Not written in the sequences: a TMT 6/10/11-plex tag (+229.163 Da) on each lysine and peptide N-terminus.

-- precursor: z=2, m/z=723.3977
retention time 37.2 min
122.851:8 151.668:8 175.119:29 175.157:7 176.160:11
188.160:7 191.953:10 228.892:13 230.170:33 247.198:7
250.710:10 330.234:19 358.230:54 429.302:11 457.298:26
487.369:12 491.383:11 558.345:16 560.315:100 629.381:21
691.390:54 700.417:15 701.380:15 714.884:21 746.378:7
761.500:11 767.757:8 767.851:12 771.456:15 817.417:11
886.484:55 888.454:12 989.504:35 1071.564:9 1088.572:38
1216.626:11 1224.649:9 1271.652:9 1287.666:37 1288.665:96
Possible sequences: {"QVTAAAN[Deamidated]GQTVR": "99%"}
Mods: deamidation on N7 | Share of listed intensity explained: 59% | Bond coverage: 9 of 11 | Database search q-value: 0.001 | Organism: Lacticaseibacillus rhamnosus | Measured neutral mass: 1444.781 Da | Order taken from the database: G8-Q9, T10-V11
Ions assigned:
- 175.119: y1
- 560.315: y5
- 746.378: y7
- 817.417: y8
- 888.454: y9
- 989.504: y10
- 1088.572: y11
- 358.230: b1
- 457.298: b2
- 558.345: b3
- 629.381: b4
- 700.417: b5
- 771.456: b6
- 886.484: b7
- 1071.564: b9
- 330.234: a1
- 429.302: a2
- 714.884: parent-NH3++
- 230.170: intact tag

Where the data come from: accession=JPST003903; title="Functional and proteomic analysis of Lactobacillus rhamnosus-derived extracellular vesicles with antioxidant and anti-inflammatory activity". The sample derives from Lacticaseibacillus rhamnosus. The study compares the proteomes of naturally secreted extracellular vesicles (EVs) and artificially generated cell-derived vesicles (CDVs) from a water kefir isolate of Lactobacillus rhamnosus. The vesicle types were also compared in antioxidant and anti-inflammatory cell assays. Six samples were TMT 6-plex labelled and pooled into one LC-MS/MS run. Sample details: strain: BS-Pro-8 (KCTC 15876BP); material: bacterial vesicles (extracellular vesicles and cell-derived vesicles, pooled); method: TMT 6-plex, nano-LC C18, Orbitrap Exploris 480; tmt channels: extracellular vesicles and cell-derived vesicles. Cleavage enzyme: trypsin. Precursors were fragmented using HCD.